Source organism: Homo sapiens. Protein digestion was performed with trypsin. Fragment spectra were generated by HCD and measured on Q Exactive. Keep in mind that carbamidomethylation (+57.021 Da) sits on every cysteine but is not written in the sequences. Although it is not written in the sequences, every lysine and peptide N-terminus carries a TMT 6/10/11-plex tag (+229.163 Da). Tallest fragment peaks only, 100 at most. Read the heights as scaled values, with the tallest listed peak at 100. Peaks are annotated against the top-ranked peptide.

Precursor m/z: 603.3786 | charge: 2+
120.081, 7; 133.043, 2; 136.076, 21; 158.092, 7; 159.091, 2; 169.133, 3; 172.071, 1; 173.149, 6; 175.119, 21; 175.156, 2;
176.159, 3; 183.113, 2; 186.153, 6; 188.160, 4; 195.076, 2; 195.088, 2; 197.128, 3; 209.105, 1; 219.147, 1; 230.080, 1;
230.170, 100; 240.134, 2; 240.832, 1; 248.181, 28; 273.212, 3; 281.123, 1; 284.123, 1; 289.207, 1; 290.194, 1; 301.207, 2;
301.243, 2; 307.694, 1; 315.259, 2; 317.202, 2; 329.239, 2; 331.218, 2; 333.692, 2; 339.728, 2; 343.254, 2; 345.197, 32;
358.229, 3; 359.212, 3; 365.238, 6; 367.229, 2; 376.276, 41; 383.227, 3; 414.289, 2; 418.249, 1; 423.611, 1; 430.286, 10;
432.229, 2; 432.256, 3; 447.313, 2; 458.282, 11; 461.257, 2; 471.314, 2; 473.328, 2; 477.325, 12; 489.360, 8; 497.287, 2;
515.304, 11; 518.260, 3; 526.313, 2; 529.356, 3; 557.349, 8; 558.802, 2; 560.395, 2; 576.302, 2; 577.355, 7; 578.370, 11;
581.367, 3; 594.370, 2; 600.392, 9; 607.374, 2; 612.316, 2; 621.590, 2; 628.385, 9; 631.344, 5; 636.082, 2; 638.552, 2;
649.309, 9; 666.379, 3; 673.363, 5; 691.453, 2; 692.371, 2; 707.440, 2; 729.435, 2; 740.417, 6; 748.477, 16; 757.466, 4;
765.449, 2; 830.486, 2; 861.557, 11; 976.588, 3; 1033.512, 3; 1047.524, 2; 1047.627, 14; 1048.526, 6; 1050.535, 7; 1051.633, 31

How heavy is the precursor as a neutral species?
From (m/z − 1.00728) × 2 we get 1204.743 Da.

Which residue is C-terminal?
Lysine, written K.

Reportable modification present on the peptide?
No, nothing to report.

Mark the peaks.
intact tag = 230.170 | a1 = 317.202 | b1 = 345.197 | y1 = 376.276 | a2 = 430.286 | b2 = 458.282 | y2 = 477.325 | b3-H2O = 497.287 | b3 = 515.304 | y3 = 578.370 | p-H2O++ = 594.370 | a4 = 600.392 | b4 = 628.385 | y4 = 691.453 | b5 = 729.435 | y5 = 748.477 | b6 = 830.486 | y6 = 861.557

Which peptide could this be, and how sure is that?
DLGLTTK - 0.99

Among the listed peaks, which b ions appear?
b1, b2, b3, b4, b5 and b6.

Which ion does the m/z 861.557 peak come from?
m/z 861.557 is y6: the last 6 residues (LGLTTK), charge 1+.

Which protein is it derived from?
Myeloid cell nuclear differentiation antigen (MNDA, P41218), residues 32 to 38.

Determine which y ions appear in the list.
y1, y2, y3, y4, y5 and y6.